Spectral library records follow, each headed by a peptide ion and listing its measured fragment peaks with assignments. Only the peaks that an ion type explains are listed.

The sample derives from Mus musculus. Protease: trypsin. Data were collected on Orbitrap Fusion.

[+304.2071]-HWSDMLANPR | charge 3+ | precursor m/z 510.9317
110.072 11 H immonium
158.093 3 y1-NH3
159.092 100 W immonium
175.119 8 y1
185.129 2 internal-LA
221.641 6 b1^2+
245.132 2 internal-ML
247.076 3 internal-DM
255.146 29 y2-NH3
272.173 15 y2
305.215 17 intact tag
314.681 9 b2^2+
334.108 3 internal-SDM
358.197 7 b3^2+
360.160 3 internal-DML
369.189 10 y3-NH3
371.136 2 internal-WSD-H2O
386.216 5 y3
389.147 3 internal-WSD
406.706 9 b4-H2O^2+
414.280 36 a1
415.711 37 b4^2+
442.274 68 b1
457.253 29 y4
481.232 3 b5^2+
570.337 18 y5
701.377 32 y6
816.404 22 y7
830.412 7 b4
885.425 4 y8-H2O
903.436 25 y8
1089.514 11 y9
Assignment confidence: 0.99